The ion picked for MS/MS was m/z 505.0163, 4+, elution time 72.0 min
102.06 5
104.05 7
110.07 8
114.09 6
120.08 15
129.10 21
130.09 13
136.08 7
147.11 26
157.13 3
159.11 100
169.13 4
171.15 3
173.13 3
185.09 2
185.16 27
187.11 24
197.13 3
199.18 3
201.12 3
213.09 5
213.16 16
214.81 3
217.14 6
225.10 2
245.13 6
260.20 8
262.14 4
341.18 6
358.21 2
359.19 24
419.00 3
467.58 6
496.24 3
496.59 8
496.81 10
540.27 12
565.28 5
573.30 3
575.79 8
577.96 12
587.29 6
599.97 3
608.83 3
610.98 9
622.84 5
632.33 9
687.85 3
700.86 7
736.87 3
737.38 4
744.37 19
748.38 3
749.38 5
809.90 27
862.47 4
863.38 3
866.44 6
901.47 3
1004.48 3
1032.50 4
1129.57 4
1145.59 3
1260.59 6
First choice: SVVLMSHLGRPD[Dehydrated]GVPMPDK (80%)
Neutral mass: 2016.036 Da
Explained peaks: immonium M at 104.05; immonium H at 110.07; y1-H2O+ at 129.10; y1-NH3+ at 130.09; y1+ at 147.11; a2+ at 159.11; internal VP-CO at 169.13; internal PD-CO at 185.09; internal VL-CO at 185.16; b2+ at 187.11; internal VP at 197.13; internal PD at 213.09; internal VL at 213.16; internal LM-CO at 217.14; internal SH at 225.10; internal LM at 245.13; y2+ at 262.14; y3-H2O+ at 341.18; y3+ at 359.19; y13+++ at 467.58; y14+++ at 496.59; y15+++ at 540.27; y11++ at 575.79; y16+++ at 577.96; y5+ at 587.29; y17+++ at 610.98; y12++ at 632.33; y13++ at 700.86; y14++ at 744.37; y15++ at 809.90; y16++ at 866.44

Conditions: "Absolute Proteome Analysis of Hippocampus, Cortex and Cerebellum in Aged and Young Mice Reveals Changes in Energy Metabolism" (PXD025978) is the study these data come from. The sample was sourced from Mus musculus. Recorded for this sample: strain: C57BL/10J; extract: SDS lysate, MED FASP LysC and trypsin digest. The proteins had been digested by trypsin. Tandem mass spectra were obtained on Q Exactive HF by means of HCD fragmentation.